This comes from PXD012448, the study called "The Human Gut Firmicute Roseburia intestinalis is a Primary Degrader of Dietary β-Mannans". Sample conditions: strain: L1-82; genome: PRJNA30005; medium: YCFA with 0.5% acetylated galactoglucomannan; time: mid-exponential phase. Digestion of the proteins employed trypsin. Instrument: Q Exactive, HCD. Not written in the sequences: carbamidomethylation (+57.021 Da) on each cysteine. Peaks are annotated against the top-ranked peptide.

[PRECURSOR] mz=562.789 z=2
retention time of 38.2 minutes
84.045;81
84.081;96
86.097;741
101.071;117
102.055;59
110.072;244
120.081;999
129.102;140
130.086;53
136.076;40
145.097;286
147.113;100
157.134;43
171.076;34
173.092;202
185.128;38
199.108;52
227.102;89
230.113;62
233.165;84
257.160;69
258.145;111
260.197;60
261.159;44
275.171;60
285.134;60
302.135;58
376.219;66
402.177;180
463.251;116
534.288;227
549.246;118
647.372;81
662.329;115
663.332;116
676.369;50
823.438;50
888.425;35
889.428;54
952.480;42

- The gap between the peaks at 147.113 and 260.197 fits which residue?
  They sit 113.084 apart, and that matches leucine or isoleucine (L/I) (residue mass 113.084).

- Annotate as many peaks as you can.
  120.081 is immonium F, 86.097 is immonium L/I, 145.097 is a2, 173.092 is b2, 129.102 is y1-H2O, 147.113 is y1, 84.081 is immonium K-NH3, 233.165 is internal FL-CO, 84.045 is immonium E-H2O, 260.197 is y2, 102.055 is immonium E, 302.135 is b3, 130.086 is y1-NH3, 823.438 is y7, 676.369 is y6, 261.159 is internal FL, 952.480 is y8

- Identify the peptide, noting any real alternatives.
  TAEFLGMDLK
Chance of being right: 0.99